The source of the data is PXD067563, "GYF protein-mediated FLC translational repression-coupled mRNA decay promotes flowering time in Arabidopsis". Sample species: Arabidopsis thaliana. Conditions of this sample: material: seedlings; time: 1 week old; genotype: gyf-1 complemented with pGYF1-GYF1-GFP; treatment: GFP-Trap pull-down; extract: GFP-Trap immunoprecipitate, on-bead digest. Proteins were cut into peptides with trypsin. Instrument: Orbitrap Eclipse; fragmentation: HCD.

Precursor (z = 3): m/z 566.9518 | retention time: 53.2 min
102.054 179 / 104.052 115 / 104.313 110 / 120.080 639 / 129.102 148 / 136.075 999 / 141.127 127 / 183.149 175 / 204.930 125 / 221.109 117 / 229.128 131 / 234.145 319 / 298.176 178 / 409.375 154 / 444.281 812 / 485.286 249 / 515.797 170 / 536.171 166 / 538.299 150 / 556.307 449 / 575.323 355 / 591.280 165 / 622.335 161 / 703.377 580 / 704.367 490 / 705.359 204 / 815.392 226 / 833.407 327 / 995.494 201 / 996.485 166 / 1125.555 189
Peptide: KGLQEFYEEMPISK
Confidence: 0.99
Modified residues: none | Precursor mass error: +0.1 ppm | Explained intensity: 74% | Bonds covered: 7 of 13 | Observed mass: 1697.834 Da
Matched peaks:
234.145 → y2
444.281 → y4
575.323 → y5
704.367 → y6
833.407 → y7
996.485 → y8
556.307 → b5
703.377 → b6
995.494 → b8
129.102 → y1-H2O
815.392 → y7-H2O
538.299 → b5-H2O
298.176 → internal PIS
102.054 → imm(E)
104.052 → imm(M)
120.080 → imm(F)
136.075 → imm(Y)